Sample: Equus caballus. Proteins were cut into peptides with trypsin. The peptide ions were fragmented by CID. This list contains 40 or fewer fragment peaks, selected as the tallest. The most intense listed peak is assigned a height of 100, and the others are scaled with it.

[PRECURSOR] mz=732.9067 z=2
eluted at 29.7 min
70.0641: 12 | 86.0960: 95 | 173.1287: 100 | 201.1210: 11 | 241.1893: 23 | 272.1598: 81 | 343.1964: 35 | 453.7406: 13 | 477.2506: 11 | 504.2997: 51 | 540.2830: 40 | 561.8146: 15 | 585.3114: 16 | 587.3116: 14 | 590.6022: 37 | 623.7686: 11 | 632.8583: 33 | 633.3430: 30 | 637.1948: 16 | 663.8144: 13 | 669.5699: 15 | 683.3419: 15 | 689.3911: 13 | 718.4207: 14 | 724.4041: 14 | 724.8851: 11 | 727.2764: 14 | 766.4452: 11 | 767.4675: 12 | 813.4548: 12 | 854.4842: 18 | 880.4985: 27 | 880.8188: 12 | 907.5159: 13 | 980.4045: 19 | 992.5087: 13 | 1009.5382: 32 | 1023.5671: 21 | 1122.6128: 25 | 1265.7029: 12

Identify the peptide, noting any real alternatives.
SLAALENIIDHLR
Estimated probability: 0.99

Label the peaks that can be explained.
immonium L/I at 86.0960, a2 at 173.1287, b2 at 201.1210, b3 at 272.1598, b4 at 343.1964, y4 at 540.2830, y9 2+ at 561.8146, y11 2+ at 632.8583, y12 2+ at 689.3911, precursor-NH3 2+ at 724.4041, y6 at 766.4452, y7 at 880.4985, b9-H2O at 907.5159, y8-NH3 at 992.5087, y8 at 1009.5382, y9 at 1122.6128